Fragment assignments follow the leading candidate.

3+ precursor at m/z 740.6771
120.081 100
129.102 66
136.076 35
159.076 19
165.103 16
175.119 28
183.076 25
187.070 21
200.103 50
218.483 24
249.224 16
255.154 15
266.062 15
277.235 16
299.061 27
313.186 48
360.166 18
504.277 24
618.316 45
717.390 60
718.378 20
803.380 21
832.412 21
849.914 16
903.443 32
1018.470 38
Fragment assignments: 175.12 y1 +R, 504.28 y4 +LSE, 618.32 y5 +N, 717.39 y6 +V, 832.41 y7 +D, 903.44 y8 +A, 1018.47 y9 +D, 200.10 b2 +AQ, 313.19 b3 +L, 183.08 b2-NH3, 159.08 int. GE-CO, 187.07 int. GE, 120.08 Imm-F
Best match: AQLANQDGEFQDADVNLSER, probable, 90%
Molecular formula: C91H142N28O37
Calculated mass: 2219.0091 Da
Error: +0.2 ppm
Source protein: Cyanovirin-N domain-containing protein (AFUA_1G02290, Q4WKJ1)

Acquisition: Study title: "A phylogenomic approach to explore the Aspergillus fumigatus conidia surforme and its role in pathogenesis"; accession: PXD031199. Enzyme used for proteolysis: trypsin. The instrument was Q Exactive HF.